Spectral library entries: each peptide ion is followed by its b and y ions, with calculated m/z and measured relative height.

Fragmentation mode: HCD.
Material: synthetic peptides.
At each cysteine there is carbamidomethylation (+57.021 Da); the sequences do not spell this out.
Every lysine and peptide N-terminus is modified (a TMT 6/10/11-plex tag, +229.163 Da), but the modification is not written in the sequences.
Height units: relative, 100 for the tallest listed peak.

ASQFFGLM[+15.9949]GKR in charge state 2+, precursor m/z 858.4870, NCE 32
175.119 95 y1
301.207 100 b1
388.239 42 b2
516.298 74 b3
589.398 40 y3
600.842 12 y8++
663.366 81 b4
708.387 16 y10++
736.434 21 y4
771.431 26 b10++
810.435 51 b5
867.456 28 b6
906.539 26 y6
980.540 33 b7
1053.608 35 y7
1200.676 23 y8
1415.767 30 y10
1541.855 35 b10

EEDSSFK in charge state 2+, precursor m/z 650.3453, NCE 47
359.213 62 b1
376.276 59 y1
488.255 27 b2
523.344 22 y2
603.282 100 b3
610.376 13 y3
690.314 26 b4
697.408 32 y4
777.346 21 b5
924.415 5 b6
941.478 6 y6

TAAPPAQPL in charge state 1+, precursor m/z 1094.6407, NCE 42
132.102 5 y1
229.155 13 y2
331.218 52 b1
402.255 100 b2
473.292 61 b3
525.303 1 y5
570.345 8 b4
622.356 8 y6
738.435 2 b6

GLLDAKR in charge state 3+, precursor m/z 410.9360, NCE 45
175.119 100 y1
266.692 2 y2++
287.192 57 b1
302.211 21 y3++
359.724 2 y4++
400.276 57 b2
513.360 13 b3
603.414 2 y3
628.387 39 b4
699.424 3 b5
718.441 2 y4

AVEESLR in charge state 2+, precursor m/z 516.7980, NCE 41
175.119 100 y1
288.203 11 y2
301.207 18 b1
375.235 15 y3
400.276 15 b2
504.278 11 y4
529.318 23 b3
633.320 6 y5
658.361 29 b4
732.389 5 y6
745.393 28 b5